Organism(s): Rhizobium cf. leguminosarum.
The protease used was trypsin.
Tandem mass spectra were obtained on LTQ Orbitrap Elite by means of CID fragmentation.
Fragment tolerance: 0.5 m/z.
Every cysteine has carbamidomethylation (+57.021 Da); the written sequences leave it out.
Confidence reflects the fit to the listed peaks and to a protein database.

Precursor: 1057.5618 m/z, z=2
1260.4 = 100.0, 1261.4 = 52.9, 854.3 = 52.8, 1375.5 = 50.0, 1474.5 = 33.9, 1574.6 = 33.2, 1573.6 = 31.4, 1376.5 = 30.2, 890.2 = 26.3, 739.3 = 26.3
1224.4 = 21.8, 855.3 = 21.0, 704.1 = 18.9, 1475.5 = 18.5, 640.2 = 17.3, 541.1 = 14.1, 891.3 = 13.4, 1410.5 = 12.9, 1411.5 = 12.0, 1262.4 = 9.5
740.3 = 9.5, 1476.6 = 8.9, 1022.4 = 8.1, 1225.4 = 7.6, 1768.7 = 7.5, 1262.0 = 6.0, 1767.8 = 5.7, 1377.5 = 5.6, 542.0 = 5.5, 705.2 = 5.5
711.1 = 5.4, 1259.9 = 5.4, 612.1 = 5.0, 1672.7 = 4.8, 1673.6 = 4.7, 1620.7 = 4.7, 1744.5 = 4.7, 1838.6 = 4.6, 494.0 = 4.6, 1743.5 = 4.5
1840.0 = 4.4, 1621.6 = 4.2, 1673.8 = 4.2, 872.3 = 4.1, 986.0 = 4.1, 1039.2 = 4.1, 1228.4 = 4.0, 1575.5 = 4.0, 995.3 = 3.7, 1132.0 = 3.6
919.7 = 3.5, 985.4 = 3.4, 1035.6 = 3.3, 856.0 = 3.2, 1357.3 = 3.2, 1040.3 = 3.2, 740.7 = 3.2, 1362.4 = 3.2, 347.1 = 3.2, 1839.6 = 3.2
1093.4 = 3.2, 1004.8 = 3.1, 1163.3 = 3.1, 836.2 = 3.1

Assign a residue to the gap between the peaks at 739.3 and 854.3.
The match is aspartate (D): gap 115.0, residue mass 115.0.

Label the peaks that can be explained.
y3 +AEK 347.1; y4 +F 494.0; y6 +PL 704.1; y7 +W 890.2; y10 +ASD 1163.3; y11 +P 1260.4; y12 +D 1375.5; y13 +V 1474.5; y14 +V 1573.6; y15 +V 1672.7; y16 +A 1743.5; b5 541.1; b6 +V 640.2; b7 +V 739.3; b8 +D 854.3; b10 +PA 1022.4; b12 +SD 1224.4; b13 +W 1410.5; b15 +PL 1620.7; b16 +F 1767.8; b8-H2O 836.2; a6 612.1; b5 13C 542.0; y6 13C 705.2; b7 13C 740.3; b8 13C 855.3; y7 13C 891.3; b12 13C 1225.4; y11 13C 1261.4; y12 13C 1376.5; b13 13C 1411.5; y13 13C 1475.5; y14 13C 1574.6; b15 13C 1621.6; y15 13C 1673.6; y16 13C 1744.5; b16 13C 1768.7

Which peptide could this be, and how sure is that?
#1 KLEAVVVDPASDWPLFAEK - confident

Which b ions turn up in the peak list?
b5, b6, b7, b8, b10, b12, b13, b15 and b16.

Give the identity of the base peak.
The m/z 1260.4 peak is y11, meaning the last 11 residues (PASDWPLFAEK), charge 1+.